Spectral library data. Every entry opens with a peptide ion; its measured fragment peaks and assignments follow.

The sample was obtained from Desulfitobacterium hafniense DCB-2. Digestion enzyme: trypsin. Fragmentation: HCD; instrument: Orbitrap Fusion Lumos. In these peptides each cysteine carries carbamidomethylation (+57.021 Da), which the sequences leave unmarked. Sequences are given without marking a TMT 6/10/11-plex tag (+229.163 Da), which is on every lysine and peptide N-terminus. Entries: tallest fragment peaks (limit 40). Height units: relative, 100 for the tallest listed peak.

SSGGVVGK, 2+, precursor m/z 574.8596
173.151 9%
176.161 7%
178.255 6%
186.154 10%
188.161 8%
230.171 100% cleaved tag
273.157 4%
275.173 5%
278.183 4%
289.209 14% a1
301.152 4% SGGV internal
317.204 21% b1
376.242 8% a2
376.278 23% y1
404.237 13% b2
433.300 51% y2
461.259 10% b3
490.286 7% a4
518.281 42% b4
532.369 36% y3
558.349 6%
565.854 8% parent-H2O++
589.355 46% a5
617.350 60% b5
631.438 7% y4
688.423 7% a6
688.461 7% y5
716.419 34% b6
745.482 16% y6
773.440 12% b7
791.451 13%
832.514 25% y7
919.546 23%
972.574 7%
973.564 5%
975.584 4%
976.575 7%
990.585 100%
993.593 63%
994.591 68%
Est. probability: 99%

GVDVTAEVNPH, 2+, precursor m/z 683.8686
102.056 3% imm E
110.072 21% imm H
156.078 72% y1
166.063 4%
195.078 3%
201.089 4% AE internal
207.126 6%
230.172 9% cleaved tag
235.121 59% y2-H2O
245.142 6%
253.132 55% y2
287.194 6% b1
289.132 3%
333.122 3%
342.204 10%
351.209 3%
358.269 8% a2
377.723 8%
378.144 3%
386.264 8% b2
429.307 3%
501.293 73% b3
572.367 3% a4
600.362 32% b4
653.360 3%
657.383 8%
673.415 6% a5
701.410 41% b5
728.421 4%
744.453 9% a6
754.437 8% b6-H2O
772.447 47% b6
873.496 21% a7
901.491 100% b7
972.565 6% a8
1000.560 21% b8
1069.581 5%
1086.608 5% a9
1097.578 3% b9-NH3
1114.603 23% b9
Est. probability: 99%

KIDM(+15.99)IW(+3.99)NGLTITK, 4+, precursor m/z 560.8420
146.061 9%
174.056 5%
178.248 8%
178.255 28%
187.145 29% LT-CO internal
215.140 5% LT internal
230.171 27% cleaved tag
336.764 4%
376.278 28% y1
395.173 5%
408.276 42% b3++
433.301 5%
449.795 8%
477.326 100% y2
481.794 20% b4++
487.311 5%
492.340 7%
506.337 12%
514.851 28%
524.338 10%
538.337 10% b5++
546.850 20%
590.412 28% y3
601.374 13%
633.375 9% b6++
658.397 8%
678.401 4%
686.907 19%
690.896 10%
691.460 34% y4
709.902 4% b8-H2O++
718.907 19% b8++
719.408 22% b8++ M+1
729.954 4%
743.956 4%
761.446 6%
775.949 4%
815.543 6% b3
932.457 4%
1028.696 8%
Est. probability: 90%